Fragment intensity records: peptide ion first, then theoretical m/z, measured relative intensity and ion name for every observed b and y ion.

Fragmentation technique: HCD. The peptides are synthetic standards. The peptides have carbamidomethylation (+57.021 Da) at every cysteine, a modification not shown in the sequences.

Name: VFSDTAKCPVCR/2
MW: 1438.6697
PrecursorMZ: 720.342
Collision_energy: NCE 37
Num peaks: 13
175.1190 356 y1
247.1441 293 b2
335.1496 162 y2
434.2180 59 y3
531.2708 848 y4
597.2737 180 y10 2+
670.8079 121 y11 2+
691.3015 999 y5
819.3964 573 y6
890.4335 431 y7
991.4812 415 y8
1106.5082 148 y9
1193.5402 608 y10

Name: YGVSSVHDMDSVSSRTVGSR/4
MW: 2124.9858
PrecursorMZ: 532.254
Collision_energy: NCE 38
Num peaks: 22
175.1190 379 y1
221.0921 227 b2
319.1725 60 y3
381.7145 36 y7 2+
418.2408 47 y4
511.9073 695 y14 3+
518.2807 685 y10 2+
519.2885 134 y5
544.9301 62 y15 3+
573.9408 46 y16 3+
575.7942 133 y11 2+
602.9515 179 y17 3+
603.2808 177 b17 3+
635.9743 52 y18 3+
641.3145 625 y12 2+
654.9814 74 y19 3+
698.8279 999 y13 2+
767.3574 787 y14 2+
816.8915 109 y15 2+
860.4076 159 y16 2+
903.9236 189 y17 2+
904.4176 151 b17 2+

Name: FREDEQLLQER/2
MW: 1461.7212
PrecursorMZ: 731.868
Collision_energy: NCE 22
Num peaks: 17
175.1190 708 y1
304.1768 204 b2
432.2201 127 y3
433.2194 133 b3
545.3042 73 y4
548.2463 999 b4
644.8120 66 b10 2+
658.3882 93 y5
677.2889 445 b5
786.4468 367 y6
805.3475 69 b6
915.4894 799 y7
918.4316 158 b7
1030.5164 95 y8
1031.5156 170 b8
1159.5590 283 y9
1288.6168 342 b10

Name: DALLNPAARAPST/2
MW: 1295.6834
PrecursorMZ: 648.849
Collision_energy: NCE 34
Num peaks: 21
120.0655 70 y1
187.0713 181 b2
207.0975 12 y2
300.1554 472 b3
304.1503 71 y3
375.1874 22 y4
385.7114 165 y8 2+
413.2395 81 b4
442.7329 13 y9 2+
461.7589 8 b9 2+
497.2774 4 b10 2+
527.2824 21 b5
531.2885 48 y5
602.3256 63 y6
673.3628 64 y7
695.3723 14 b7
770.4155 999 y8
884.4584 410 y9
922.5105 25 b9
993.5476 28 b10
997.5425 99 y10

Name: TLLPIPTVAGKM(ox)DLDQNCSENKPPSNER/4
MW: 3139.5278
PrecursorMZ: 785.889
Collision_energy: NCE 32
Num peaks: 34
175.1190 85 y1
215.1390 999 b2
304.1616 14 y2
328.2231 126 b3
350.1747 88 y6 2+
418.2045 19 y3
425.2758 28 b4
471.2436 20 y8 2+
505.2365 15 y4
602.2892 90 y5
659.2962 25 y11 2+
699.3420 787 y6
716.3177 34 y12 2+
769.3427 42 y20 3+
780.3470 68 y13 2+
802.3655 40 y21 3+
827.4370 63 y7
836.0481 30 y22 3+
837.8605 29 y14 2+
868.3990 584 y23 3+
894.4025 43 y15 2+
938.4446 87 y25 3+
941.4799 60 y8
951.9160 40 y16 2+
1025.4337 35 y17 2+
1070.5225 25 y9
1089.4812 22 y18 2+
1117.9918 64 y19 2+
1153.5104 63 y20 2+
1157.5546 54 y10
1157.5563 54 b21 2+
1253.5685 27 y22 2+
1302.0948 81 y23 2+
1317.5852 23 y11